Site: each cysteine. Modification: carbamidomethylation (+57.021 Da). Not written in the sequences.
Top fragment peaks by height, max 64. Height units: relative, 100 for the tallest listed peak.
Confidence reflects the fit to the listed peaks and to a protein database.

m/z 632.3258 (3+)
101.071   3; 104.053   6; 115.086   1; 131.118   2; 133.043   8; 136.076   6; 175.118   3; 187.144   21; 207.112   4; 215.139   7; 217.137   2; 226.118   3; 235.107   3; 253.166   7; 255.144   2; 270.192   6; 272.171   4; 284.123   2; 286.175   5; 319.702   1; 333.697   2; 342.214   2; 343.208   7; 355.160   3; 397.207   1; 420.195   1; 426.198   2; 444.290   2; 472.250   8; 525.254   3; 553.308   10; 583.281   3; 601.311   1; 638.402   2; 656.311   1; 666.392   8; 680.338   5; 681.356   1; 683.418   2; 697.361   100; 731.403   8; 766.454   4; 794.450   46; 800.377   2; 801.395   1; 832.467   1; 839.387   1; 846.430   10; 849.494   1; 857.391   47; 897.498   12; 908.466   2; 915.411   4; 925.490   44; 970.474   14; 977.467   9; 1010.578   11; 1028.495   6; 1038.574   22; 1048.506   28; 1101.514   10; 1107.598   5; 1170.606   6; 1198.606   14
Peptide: IRPGELQMLCPQEAPR 0.99
Modifications: only the fixed ones
Chemical formula: C80H135N25O24S2
Calculated mass: 1893.9553 Da
Precursor mass error: +0.1 ppm
Cleavages seen: 11 of 15
Residues the ladder does not order: I1-R2, P3-E5, P11-Q12
Peaks accounted for:
101.071   3 [imm Q]; 104.053   6 [imm M]; 115.086   1 [none]; 131.118   2 [none]; 133.043   8 [imm C(cam)]; 136.076   6 [none]; 175.118   3 [y1+]; 187.144   21 [none]; 207.112   4 [none]; 215.139   7 [none]; 217.137   2 [none]; 226.118   3 [int. PQ]; 235.107   3 [none]; 253.166   7 [b2-NH3+]; 255.144   2 [y2-NH3+]; 270.192   6 [b2+]; 272.171   4 [y2+]; 284.123   2 [int. PGE]; 286.175   5 [none]; 319.702   1 [none]; 333.697   2 [b6++]; 342.214   2 [none]; 343.208   7 [y3+]; 355.160   3 [int. PQE]; 397.207   1 [int. PGEL]; 420.195   1 [y7-H2O++]; 426.198   2 [int. PQEA]; 444.290   2 [none]; 472.250   8 [y4+]; 525.254   3 [none]; 553.308   10 [b5+]; 583.281   3 [y5-NH3+]; 601.311   1 [none]; 638.402   2 [none]; 656.311   1 [none]; 666.392   8 [b6+]; 680.338   5 [y6-NH3+]; 681.356   1 [none]; 683.418   2 [none]; 697.361   100 [y6+]; 731.403   8 [none]; 766.454   4 [a7+]; 794.450   46 [b7+]; 800.377   2 [none]; 801.395   1 [none]; 832.467   1 [none]; 839.387   1 [y7-H2O+]; 846.430   10 [none]; 849.494   1 [none]; 857.391   47 [y7+]; 897.498   12 [a8+]; 908.466   2 [b8-NH3+]; 915.411   4 [none]; 925.490   44 [b8+]; 970.474   14 [y8+]; 977.467   9 [none]; 1010.578   11 [a9+]; 1028.495   6 [none]; 1038.574   22 [b9+]; 1048.506   28 [none]; 1101.514   10 [y9+]; 1107.598   5 [none]; 1170.606   6 [a10+]; 1198.606   14 [b10+]

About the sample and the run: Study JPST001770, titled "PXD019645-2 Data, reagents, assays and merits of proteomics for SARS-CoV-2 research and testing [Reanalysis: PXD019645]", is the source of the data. The protease here was trypsin. For these measurements the instrument was Orbitrap Fusion Lumos.